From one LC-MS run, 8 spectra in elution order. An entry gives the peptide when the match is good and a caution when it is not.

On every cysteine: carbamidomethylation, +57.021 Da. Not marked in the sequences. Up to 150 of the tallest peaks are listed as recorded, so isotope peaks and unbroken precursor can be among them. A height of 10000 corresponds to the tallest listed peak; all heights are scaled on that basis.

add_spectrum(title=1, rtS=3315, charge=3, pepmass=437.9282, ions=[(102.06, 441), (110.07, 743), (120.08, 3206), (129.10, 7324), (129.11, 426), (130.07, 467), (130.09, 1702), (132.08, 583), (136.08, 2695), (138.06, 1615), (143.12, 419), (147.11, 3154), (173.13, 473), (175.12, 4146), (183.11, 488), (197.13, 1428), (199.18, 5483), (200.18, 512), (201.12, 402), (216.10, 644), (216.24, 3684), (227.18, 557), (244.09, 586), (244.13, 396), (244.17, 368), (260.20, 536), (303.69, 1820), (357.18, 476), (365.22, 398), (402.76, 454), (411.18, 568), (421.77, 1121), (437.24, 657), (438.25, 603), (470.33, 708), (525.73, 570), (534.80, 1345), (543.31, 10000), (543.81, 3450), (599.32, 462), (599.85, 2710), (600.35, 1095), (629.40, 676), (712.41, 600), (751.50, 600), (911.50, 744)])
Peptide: LINELILRGDR
How sure: 0.85
Calculated monoisotopic mass: 1310.7670 Da; Stretches of unproven order: N3-E4, I6-D10
Ions assigned:
175.12	y1
365.22	y6^2+
421.77	y7^2+
543.31	y9^2+
599.85	y10^2+
227.18	b2
599.32	y5-17
712.41	y6-17
534.80	y9-17^2+
199.18	a2
216.10	internal NE-28
244.09	internal NE
357.18	internal INE
102.06	imm(E)
129.11	imm(R)
200.18	a2 iso1
543.81	y9^2+ iso1
600.35	y10^2+ iso1

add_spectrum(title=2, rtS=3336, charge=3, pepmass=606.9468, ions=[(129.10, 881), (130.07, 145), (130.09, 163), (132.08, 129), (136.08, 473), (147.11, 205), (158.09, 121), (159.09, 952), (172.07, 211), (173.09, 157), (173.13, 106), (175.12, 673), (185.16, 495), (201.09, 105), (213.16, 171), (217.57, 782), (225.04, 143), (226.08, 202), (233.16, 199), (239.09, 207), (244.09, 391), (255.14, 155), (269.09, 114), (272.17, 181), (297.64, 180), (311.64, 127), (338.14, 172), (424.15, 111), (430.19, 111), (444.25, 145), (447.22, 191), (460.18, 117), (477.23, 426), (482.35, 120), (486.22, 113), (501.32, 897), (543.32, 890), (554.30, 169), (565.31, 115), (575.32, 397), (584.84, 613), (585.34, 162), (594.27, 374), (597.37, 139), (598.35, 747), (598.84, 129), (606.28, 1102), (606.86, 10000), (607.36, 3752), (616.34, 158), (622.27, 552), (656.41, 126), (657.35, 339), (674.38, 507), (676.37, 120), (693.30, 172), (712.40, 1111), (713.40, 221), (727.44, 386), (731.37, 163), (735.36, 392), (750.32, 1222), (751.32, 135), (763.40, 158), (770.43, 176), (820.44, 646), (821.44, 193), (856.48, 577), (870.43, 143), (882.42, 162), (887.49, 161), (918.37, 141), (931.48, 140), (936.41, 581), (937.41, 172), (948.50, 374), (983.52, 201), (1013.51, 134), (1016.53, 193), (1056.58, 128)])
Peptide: no peptide assigned

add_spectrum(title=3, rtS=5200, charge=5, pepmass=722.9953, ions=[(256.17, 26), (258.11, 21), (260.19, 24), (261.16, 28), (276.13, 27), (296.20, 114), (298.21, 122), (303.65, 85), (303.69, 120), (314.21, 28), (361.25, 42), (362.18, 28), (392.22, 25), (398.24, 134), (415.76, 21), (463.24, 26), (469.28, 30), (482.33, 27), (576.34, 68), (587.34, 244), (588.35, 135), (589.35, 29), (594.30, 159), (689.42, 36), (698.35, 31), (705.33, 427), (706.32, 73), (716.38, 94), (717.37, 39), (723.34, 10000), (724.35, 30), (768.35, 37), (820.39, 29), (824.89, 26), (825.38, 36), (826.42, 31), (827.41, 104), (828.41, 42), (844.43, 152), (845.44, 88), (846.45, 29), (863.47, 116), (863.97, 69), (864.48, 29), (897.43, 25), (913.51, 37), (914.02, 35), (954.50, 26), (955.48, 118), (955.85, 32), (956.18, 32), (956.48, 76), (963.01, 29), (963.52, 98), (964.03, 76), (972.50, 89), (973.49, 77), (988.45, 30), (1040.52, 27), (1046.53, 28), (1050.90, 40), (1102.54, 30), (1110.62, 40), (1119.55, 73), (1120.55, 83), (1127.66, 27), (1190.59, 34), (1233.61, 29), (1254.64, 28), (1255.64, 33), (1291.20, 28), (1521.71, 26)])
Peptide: no peptide assigned
A peptide near this m/z would explain some peaks: LIALAYNSEAFQQEPETLK, 3+, precursor 722.37. Ions: y2 260.19, b3 298.21, y3 361.25, b5 482.33, y5 587.34, y6 716.38, y8 972.50

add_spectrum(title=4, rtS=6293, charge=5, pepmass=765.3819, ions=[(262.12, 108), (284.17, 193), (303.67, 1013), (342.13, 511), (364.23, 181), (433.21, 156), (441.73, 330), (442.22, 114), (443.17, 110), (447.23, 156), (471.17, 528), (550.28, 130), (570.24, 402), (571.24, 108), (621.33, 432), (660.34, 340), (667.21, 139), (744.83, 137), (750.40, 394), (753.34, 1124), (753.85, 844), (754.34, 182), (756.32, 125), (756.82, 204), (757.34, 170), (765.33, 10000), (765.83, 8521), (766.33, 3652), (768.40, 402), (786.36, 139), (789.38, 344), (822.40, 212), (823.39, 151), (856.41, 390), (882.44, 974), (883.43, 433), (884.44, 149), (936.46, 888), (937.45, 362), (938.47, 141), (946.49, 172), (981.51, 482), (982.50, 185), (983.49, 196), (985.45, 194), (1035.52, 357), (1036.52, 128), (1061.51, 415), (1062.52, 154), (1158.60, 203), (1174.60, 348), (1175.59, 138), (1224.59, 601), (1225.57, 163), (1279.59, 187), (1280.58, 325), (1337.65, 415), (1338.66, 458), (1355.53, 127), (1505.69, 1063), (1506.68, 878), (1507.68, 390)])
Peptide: unassigned

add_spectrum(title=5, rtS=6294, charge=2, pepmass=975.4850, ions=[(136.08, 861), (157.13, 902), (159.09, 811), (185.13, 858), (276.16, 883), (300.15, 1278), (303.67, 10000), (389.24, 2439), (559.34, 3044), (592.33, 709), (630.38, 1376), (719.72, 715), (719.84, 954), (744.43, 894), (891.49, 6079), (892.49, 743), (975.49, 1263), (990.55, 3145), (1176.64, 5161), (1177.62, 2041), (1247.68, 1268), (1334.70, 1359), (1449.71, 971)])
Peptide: unknown

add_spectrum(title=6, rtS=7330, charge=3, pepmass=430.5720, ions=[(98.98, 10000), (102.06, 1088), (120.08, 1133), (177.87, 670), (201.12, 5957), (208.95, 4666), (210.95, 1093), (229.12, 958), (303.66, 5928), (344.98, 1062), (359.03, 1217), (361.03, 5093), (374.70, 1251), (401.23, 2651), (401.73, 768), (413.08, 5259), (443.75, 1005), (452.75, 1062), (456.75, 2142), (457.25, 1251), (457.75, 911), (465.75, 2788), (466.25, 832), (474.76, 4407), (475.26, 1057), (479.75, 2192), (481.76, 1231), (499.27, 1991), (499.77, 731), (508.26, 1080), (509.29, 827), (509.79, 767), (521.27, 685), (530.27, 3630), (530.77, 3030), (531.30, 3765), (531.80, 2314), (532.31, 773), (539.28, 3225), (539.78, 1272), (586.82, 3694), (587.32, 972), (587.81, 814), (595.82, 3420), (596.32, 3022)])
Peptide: no reliable match

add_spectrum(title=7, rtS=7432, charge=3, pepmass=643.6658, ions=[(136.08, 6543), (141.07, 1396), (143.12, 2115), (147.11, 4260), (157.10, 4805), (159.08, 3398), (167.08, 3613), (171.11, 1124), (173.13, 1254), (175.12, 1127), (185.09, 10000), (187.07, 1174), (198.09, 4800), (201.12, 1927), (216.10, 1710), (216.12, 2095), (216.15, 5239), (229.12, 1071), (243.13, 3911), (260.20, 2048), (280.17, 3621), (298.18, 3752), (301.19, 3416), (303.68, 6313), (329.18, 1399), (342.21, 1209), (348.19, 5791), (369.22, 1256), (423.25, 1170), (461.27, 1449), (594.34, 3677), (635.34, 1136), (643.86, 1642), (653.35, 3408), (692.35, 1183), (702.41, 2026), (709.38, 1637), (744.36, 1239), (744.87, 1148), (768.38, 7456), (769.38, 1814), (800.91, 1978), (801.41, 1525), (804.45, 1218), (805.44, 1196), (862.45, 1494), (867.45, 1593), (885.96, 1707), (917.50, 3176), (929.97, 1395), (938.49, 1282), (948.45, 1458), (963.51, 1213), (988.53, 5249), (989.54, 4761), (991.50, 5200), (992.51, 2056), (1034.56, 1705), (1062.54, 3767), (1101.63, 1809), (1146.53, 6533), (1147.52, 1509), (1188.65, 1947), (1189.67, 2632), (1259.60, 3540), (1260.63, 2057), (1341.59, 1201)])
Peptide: none found

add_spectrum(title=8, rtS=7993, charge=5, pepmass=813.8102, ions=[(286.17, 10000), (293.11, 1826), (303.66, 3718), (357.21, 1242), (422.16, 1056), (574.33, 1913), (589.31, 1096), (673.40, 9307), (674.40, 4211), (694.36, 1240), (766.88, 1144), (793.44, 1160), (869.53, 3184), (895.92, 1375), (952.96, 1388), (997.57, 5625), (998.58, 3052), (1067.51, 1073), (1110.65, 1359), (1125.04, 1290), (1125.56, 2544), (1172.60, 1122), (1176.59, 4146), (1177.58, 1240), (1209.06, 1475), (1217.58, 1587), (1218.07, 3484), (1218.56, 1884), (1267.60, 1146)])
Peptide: no peptide assigned

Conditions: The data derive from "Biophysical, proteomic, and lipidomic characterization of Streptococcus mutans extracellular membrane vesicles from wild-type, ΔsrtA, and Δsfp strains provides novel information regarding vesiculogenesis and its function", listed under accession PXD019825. Organism: Streptococcus mutans serotype C. Conditions of this sample: material: cytoplasmic membrane; medium: Terleckyj defined medium; genotype: wild type. Proteolysis was carried out with trypsin. The measurements were made on Q Exactive HF.